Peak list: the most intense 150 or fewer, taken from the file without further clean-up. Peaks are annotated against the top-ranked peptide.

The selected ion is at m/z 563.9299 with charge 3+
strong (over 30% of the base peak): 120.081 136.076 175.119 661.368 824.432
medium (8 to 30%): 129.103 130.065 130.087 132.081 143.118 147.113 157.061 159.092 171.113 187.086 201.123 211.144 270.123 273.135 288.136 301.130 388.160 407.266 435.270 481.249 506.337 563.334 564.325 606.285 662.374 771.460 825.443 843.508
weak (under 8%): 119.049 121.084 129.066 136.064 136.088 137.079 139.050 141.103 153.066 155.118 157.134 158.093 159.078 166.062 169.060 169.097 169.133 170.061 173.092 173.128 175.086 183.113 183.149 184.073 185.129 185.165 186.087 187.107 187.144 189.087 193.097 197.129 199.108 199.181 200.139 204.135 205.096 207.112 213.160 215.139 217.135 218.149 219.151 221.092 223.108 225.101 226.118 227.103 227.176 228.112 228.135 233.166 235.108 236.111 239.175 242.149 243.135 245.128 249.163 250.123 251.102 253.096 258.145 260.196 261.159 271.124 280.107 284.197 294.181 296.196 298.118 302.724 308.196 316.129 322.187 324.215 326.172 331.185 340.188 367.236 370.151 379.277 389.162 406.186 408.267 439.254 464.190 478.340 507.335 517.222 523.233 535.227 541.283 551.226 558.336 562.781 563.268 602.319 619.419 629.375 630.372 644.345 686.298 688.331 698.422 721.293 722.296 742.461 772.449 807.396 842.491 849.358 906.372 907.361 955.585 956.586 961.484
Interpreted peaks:
175.119  y(1)
322.187  y(2)
435.270  y(3)
661.368  y(5)
331.185  y(5)(2+)
824.432  y(6)
961.484  y(7)
481.249  y(7)(2+)
316.129  b(2)
158.093  y(1)-NH3
644.345  y(5)-NH3
807.396  y(6)-NH3
298.118  b(2)-H2O
288.136  a(2)
340.188  int(PEL)
370.151  int(SYH-H2O)
388.160  int(SYH)
464.190  int(YHY)
551.226  int(YSYH)
120.081  Imm-F
136.076  Imm-Y
159.092  Imm-W
121.084  Imm-F M+1
137.079  Imm-Y M+1
389.162  int(SYH) M+1
662.374  y(5) M+1
825.443  y(6) M+1
Proposed sequence: EWYSYHYPELFR (secure, 99%)
PTMs: none; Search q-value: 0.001; Protein match: Nucleolar protein 56 (nol-56, Q21276); Species: Caenorhabditis elegans; Measured neutral mass: 1688.768 Da; Order taken from the database: E1-W2, Y3-Y5, P8-E9

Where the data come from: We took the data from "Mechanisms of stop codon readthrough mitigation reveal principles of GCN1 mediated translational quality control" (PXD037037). The study covers Caenorhabditis elegans and Homo sapiens. The study examines how metazoan cells clear proteins made by stop codon readthrough into the 3′UTR, involving the BAG6 chaperone complex and the ribosome collision sensor GCN1. Proteomics covers affinity pull-downs (GFP-Trap interactome and mRNA pull-down of a YFP reporter) from C. elegans and samples from human HEK293 cells. Enzyme used for proteolysis: trypsin. Fragmentation by HCD; spectra measured on Q Exactive HF.